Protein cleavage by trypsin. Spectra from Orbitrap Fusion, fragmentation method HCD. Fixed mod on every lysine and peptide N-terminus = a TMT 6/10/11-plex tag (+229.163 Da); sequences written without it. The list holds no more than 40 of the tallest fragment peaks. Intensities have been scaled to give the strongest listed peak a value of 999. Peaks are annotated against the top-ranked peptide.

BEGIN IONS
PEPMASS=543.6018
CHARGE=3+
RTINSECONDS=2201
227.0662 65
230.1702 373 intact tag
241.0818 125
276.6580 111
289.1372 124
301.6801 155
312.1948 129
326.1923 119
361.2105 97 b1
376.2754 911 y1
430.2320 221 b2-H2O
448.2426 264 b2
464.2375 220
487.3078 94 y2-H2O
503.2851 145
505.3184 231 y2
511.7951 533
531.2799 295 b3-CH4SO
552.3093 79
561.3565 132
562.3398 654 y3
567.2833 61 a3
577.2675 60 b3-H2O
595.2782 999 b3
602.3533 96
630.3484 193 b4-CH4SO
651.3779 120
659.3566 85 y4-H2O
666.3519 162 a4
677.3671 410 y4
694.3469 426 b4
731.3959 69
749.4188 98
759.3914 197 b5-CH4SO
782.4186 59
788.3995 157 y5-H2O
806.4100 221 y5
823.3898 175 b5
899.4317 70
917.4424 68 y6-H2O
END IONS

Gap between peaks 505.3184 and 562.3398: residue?
Subtraction gives 57.0214, which matches the residue mass of glycine (G) (57.0215).

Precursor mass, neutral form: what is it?
1627.784 Da, where the mass equals 3 times (m/z − 1.00728).

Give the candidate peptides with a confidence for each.
MSM[Oxidation]VEEDGEK (confidence 0.98)